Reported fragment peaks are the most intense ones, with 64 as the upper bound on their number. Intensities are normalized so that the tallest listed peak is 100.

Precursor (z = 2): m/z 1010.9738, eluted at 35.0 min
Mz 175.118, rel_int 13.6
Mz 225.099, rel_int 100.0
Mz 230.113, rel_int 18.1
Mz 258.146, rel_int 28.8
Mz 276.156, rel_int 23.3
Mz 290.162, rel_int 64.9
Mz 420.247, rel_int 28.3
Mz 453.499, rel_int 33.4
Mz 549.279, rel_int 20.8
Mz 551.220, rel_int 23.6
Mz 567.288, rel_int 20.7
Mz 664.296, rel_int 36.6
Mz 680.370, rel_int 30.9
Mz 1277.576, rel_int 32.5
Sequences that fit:
1) HSLTQISQSM[+15.9949]LDLC[+57.0215]DEK, 90%
Elemental formula: C82H137N23O32S2
Monoisotopic mass: 2019.9241 Da
Explained intensity: 71%
Measured neutral mass: 2019.933 Da
Order not fixed by the main ion series: H1-S2, L3-Q5, S7-D12, C14-D15, E16-K17
Peaks accounted for:
mz,ion
276.156,y2
551.220,y4
664.296,y5
225.099,b2
567.288,b5
680.370,b6
258.146,y2-H2O
1277.576,y11-CH4SO
549.279,b5-H2O
230.113,internal TQ

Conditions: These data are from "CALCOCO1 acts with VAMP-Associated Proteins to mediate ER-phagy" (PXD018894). Derived from Homo sapiens. Sample conditions: strain: Flp-In T-REx HEK293; material: cell lysate; genotype: stable expression of EGFP-CALCOCO1; treatment: bait: EGFP-CALCOCO1; extract: GFP immunoprecipitate. Enzymatic digestion was performed using trypsin. Spectra were recorded on Q Exactive using HCD fragmentation.